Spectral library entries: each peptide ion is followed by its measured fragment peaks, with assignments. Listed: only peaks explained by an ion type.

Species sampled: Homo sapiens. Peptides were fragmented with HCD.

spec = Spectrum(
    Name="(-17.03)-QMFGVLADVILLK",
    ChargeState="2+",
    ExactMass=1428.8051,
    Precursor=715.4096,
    Mz=[120.081, 129.102, 130.086, 147.113, 205.097, 260.196, 304.164, 362.154, 373.279, 390.148, 399.224, 419.173, 447.169, 486.363, 518.242, 546.237, 585.435, 659.319, 700.462, 771.497, 884.580, 983.652, 1040.666, 1041.664],
    h=[43, 9, 4, 18, 8, 12, 3, 3, 15, 55, 4, 4, 100, 4, 36, 32, 4, 9, 19, 50, 89, 4, 3, 4],
    ion=["imm(F)", "y1-H2O", "y1-NH3", "y1", "FG internal", "y2", "FGV internal", "a3", "y3", "b3", "VLAD internal", "a4", "b4", "y4", "a5", "b5", "y5", "b6", "y6", "y7", "y8", "y9", "y10", "y10 13C"]
)
How sure: 0.99